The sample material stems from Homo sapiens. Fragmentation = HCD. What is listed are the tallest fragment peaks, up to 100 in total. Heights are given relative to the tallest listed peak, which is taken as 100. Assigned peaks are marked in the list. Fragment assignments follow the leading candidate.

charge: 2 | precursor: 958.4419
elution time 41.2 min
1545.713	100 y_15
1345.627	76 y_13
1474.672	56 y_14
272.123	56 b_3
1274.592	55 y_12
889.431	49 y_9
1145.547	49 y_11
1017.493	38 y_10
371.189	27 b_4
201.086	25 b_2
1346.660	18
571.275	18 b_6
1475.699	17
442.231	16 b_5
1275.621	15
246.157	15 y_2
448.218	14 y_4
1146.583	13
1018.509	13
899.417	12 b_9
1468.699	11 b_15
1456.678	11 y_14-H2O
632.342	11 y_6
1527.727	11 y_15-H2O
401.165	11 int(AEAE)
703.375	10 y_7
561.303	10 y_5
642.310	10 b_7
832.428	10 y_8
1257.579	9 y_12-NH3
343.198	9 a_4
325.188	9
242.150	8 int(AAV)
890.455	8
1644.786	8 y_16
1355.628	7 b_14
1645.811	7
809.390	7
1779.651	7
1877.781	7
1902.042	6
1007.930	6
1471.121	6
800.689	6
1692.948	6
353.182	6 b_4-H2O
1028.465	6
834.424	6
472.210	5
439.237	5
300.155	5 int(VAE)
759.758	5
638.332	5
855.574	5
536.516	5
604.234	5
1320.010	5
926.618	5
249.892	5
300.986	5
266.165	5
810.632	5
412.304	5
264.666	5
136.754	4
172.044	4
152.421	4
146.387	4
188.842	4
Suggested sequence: EAAVAEAEQQGEAALSDAR
Estimated probability: 0.90
Runners-up: none found
Calculated monoisotopic mass: 1914.8919 Da; Matched intensity: 74%; Backbone bonds with an ion: 15 of 18; Precursor neutral mass: 1914.869 Da; Residues whose order the peaks leave open: E1-A2, S16-D17, A18-R19